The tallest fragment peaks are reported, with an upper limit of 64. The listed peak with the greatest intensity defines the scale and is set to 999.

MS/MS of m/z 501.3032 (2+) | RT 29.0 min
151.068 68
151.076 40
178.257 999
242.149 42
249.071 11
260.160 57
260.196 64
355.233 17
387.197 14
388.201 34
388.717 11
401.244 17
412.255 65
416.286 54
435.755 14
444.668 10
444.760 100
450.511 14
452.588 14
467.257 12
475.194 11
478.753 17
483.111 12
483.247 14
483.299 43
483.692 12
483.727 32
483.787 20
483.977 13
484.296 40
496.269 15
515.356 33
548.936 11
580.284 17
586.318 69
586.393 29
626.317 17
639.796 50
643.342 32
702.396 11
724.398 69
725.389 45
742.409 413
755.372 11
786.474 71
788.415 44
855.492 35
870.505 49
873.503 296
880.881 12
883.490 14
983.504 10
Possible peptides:
- KSAEAVGVKI - 0.99
Modifications: none | Chemical formula: C44H80N12O14 | Precursor mass error: +0.2 ppm | Share of listed intensity explained: 40% | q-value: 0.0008 | Source protein: Replication protein A 70 kDa DNA-binding subunit (RPA1, P27694) | Residues: 103-112
Annotation: 260.196 = y2, 416.286 = y4, 435.755 = b9^2+, 515.356 = y5, 586.318 = b6, 586.393 = y6, 626.317 = b7-NH3, 643.342 = b7, 724.398 = b8-H2O, 725.389 = b8-NH3, 742.409 = b8, 786.474 = y8, 855.492 = y9-H2O, 870.505 = b9, 873.503 = y9

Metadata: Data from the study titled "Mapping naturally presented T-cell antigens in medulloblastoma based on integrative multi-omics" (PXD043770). organism=Homo sapiens. The sample: material: brain tumor tissue; clinical group: medulloblastoma; extract: HLA class I immunoprecipitation (W6/32). Keep in mind that nobody digested this sample with a protease before measuring it. The mass spectrometer used was Orbitrap Fusion Lumos, with CID as the fragmentation method.